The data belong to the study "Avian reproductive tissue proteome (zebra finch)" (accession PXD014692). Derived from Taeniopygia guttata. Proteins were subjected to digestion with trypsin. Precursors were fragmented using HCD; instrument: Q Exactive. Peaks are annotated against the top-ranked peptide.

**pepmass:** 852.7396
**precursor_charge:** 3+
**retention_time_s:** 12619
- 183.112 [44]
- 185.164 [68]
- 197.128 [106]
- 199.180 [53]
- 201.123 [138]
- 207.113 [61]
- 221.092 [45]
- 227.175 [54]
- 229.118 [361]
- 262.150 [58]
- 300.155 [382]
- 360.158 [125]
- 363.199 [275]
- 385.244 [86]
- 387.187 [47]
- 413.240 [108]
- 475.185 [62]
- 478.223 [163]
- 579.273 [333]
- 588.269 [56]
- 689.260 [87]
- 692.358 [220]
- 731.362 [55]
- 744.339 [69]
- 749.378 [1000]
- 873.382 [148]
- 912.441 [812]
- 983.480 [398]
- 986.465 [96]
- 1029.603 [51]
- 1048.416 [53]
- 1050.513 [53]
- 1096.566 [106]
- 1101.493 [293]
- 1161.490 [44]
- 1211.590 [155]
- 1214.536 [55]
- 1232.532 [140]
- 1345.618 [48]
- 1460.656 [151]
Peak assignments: 201.12 = a2, 221.09 = int. YG, 229.12 = b2, 262.15 = y2, 300.16 = b3, 360.16 = int. LDM, 363.20 = y3, 385.24 = a4, 387.19 = int. DAIS, 413.24 = b4, 475.19 = int. DMLD, 478.22 = y4, 579.27 = y5, 692.36 = y6, 731.36 = y7-H2O, 744.34 = b7, 749.38 = y7, 873.38 = b8, 912.44 = y8, 983.48 = y9, 986.47 = b9, 1096.57 = y10, 1101.49 = b10, 1211.59 = y11, 1232.53 = b11, 1345.62 = b12, 1460.66 = b13
Candidate peptides: {"LDAISDEELDMLDLAYGLTDTSR": "high"}
Chemical formula: C108H174N26O43S
Monoisotopic mass: 2555.1949 Da
Bonds covered: 18 of 22
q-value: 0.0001
Protein match: Adrenodoxin-like (LOC100221672, A0A674HBA4)
Organism: Taeniopygia guttata
Measured neutral mass: 2555.197 Da